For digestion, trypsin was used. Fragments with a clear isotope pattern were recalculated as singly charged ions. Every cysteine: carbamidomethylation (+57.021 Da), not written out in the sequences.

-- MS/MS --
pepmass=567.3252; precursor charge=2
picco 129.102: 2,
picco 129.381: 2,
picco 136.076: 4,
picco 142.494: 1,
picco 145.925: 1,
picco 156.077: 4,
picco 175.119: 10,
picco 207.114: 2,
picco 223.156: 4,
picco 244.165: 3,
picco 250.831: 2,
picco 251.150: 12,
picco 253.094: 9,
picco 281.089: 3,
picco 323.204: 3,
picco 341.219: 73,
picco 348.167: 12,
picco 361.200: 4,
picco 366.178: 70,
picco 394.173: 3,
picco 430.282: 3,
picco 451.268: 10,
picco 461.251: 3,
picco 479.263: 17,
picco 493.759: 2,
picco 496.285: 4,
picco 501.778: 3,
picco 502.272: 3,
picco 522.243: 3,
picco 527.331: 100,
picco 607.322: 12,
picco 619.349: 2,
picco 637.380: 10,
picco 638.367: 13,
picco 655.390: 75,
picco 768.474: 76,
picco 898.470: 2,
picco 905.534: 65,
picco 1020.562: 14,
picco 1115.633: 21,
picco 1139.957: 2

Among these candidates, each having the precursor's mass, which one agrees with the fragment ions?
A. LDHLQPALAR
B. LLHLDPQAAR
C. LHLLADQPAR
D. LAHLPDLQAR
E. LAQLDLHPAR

LDHLQPALAR (A). In terms of matched b and y ions, the counts are 10 for A, 2 for B, 3 for C, 2 for D and 2 for E.

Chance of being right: 99%
Matched peaks: 175.119 [y1], 430.282 [y4], 527.331 [y5], 655.390 [y6], 768.474 [y7], 905.534 [y8], 1020.562 [y9], 366.178 [b3], 479.263 [b4], 607.322 [b5], 638.367 [y6-NH3], 501.778 [y9-H2O++], 502.272 [y9-NH3++], 348.167 [b3-H2O], 461.251 [b4-H2O], 451.268 [a4], 223.156 [int. HL-CO], 251.150 [int. HL], 253.094 [int. DH]